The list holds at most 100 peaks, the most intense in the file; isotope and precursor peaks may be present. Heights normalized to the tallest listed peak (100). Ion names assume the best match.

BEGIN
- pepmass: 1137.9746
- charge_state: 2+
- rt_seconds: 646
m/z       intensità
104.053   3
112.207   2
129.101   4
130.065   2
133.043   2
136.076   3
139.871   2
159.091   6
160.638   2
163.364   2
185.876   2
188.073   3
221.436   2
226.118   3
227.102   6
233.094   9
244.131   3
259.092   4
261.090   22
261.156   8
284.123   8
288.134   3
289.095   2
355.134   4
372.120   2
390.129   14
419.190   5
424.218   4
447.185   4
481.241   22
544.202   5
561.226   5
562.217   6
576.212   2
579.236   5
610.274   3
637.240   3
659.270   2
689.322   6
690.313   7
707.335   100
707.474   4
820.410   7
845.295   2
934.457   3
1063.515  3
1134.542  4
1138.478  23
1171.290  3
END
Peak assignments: 104.053 -> imm. M, 129.101 -> y1-H2O, 133.043 -> imm. C(cam), 136.076 -> imm. Y, 159.091 -> imm. W, 227.102 -> internal PE, 233.094 -> a2, 244.131 -> y2-NH3, 259.092 -> internal EE, 261.090 -> b2, 261.156 -> y2, 284.123 -> internal PEG, 289.095 -> internal GAC[Carbamidomethyl], 372.120 -> b3-H2O, 390.129 -> b3, 424.218 -> y3, 447.185 -> internal PEGY, 481.241 -> y4, 561.226 -> internal PEGYN, 576.212 -> b4, 610.274 -> y5, 689.322 -> y6-H2O, 690.313 -> y6-NH3, 707.335 -> y6, 820.410 -> y7, 934.457 -> y8, 1063.515 -> y9, 1134.542 -> y10
Best match: MEEWGAC[Carbamidomethyl]YNAENIPEGYNK
Estimated probability: 0.99
Modified residues: carbamidomethylation on C7
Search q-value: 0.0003
Measured neutral mass: 2273.935 Da

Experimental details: The peptides result from digestion with trypsin. Instrument used: Orbitrap Fusion Lumos.